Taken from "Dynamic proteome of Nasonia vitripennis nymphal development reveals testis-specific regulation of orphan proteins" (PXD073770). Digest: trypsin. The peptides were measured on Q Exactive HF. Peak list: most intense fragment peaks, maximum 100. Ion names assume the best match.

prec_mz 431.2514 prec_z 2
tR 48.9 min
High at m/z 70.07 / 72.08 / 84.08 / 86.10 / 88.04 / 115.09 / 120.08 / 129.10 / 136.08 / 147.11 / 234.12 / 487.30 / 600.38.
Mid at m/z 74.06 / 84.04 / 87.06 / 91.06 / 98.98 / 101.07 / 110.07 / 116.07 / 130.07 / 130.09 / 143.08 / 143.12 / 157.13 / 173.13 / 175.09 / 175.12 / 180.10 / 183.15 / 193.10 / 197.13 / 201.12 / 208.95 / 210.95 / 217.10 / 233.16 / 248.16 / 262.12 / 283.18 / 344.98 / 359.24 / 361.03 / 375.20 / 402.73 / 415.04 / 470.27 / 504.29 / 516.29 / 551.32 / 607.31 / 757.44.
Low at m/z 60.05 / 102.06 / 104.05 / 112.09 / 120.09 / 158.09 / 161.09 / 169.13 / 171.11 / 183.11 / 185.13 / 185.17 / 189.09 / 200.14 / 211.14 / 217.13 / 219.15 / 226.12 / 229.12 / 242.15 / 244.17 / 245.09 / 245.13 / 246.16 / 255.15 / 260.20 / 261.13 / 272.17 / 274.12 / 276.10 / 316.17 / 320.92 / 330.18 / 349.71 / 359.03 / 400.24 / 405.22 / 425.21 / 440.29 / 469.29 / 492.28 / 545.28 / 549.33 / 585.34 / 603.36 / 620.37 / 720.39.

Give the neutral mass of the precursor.
860.488 Da, where the mass equals 2 times (m/z − 1.00728).

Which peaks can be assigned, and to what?
- y1, 175.12
- y2, 246.16
- y3, 359.24
- y4, 487.30
- y5, 600.38
- b2, 262.12
- b3, 375.20
- y1-NH3, 158.09
- y4-H2O, 469.29
- y4-NH3, 470.27
- b2-NH3, 245.09
- a1, 87.06
- a2, 234.12
- imm Q-NH3, 84.04
- imm L/I, 86.10
- imm Q, 101.07
- imm R-NH3, 112.09
- imm F, 120.08

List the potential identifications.
NFIQLAR (prob. 0.99)

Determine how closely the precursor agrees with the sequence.
Calc. m/z 431.2507, error +1.6 ppm.